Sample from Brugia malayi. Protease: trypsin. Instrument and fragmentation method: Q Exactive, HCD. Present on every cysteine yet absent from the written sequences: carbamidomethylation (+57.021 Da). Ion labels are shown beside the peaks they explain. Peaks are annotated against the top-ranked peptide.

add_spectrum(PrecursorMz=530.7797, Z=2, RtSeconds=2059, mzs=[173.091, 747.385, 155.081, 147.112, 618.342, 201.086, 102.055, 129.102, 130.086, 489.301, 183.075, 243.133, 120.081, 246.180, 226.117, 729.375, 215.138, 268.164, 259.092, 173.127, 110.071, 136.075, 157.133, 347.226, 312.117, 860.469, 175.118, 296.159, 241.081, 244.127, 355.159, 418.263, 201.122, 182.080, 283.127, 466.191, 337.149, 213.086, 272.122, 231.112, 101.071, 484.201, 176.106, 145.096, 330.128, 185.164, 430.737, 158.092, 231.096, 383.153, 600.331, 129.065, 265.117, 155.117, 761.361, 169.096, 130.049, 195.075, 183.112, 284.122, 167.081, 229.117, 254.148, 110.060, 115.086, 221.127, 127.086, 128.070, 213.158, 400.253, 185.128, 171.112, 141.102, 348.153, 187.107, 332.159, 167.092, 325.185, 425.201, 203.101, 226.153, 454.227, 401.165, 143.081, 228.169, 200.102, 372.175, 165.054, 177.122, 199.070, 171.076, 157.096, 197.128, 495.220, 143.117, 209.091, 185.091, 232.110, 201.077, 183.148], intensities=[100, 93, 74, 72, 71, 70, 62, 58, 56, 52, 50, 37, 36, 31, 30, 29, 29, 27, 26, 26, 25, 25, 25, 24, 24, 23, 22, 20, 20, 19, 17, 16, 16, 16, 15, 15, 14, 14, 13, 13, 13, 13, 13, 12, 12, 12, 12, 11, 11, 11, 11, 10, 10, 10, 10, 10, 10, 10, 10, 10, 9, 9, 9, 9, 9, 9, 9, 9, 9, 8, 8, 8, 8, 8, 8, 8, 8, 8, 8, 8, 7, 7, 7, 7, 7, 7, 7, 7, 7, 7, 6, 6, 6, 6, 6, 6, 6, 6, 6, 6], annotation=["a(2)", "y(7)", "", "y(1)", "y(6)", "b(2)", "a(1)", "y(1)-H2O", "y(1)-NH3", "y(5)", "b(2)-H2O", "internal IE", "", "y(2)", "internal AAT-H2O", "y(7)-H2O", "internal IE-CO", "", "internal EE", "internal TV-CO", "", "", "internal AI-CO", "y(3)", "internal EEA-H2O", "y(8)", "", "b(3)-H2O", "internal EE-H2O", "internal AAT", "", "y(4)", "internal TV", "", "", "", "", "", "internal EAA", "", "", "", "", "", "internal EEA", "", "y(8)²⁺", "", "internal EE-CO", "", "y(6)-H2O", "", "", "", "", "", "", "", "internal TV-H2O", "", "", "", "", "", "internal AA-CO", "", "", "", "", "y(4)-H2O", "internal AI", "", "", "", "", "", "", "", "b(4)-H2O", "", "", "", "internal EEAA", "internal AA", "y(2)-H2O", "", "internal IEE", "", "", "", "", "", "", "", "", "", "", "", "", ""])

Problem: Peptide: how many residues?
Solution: Peptide length = 10 residues.

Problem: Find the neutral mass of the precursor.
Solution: 1059.545 Da, calculated as (m/z − 1.00728) × 2.

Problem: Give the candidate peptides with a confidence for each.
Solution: EAIEEAATVK - confident

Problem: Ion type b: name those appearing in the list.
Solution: b2.

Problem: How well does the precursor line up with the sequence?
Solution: Theory gives m/z 530.7797; the error is then 0.0 ppm.